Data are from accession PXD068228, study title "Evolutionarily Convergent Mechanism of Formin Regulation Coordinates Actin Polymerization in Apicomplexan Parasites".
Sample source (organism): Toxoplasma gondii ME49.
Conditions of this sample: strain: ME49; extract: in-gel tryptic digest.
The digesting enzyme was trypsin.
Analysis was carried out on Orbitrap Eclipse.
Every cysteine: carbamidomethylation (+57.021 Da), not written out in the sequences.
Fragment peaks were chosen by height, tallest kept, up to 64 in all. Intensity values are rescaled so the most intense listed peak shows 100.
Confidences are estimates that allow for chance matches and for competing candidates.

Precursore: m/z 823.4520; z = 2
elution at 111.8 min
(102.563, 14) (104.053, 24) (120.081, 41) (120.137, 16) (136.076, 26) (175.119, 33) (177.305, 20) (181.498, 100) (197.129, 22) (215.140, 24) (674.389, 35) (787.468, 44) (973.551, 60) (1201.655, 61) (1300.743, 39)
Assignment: LTMVDLWLDLLTGR (confident)
Calculated monoisotopic mass: 1644.8909 Da
Precursor error: -0.9 ppm
Intensity explained: 61%
Cleavages seen: 7 of 13
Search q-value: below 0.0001
Protein match: Cytochrome p450 superfamily protein (TGME49_315770, S8EQL7)
Location: 229-242
Observed mass: 1644.889 Da
Stretches of unproven order: L1-T2, D5-L6, D9-G13
Peak identities: 104.053 immonium M; 175.119 y1; 197.129 b2-H2O; 215.140 b2; 674.389 y6; 787.468 y7; 973.551 y8; 1201.655 y10; 1300.743 y11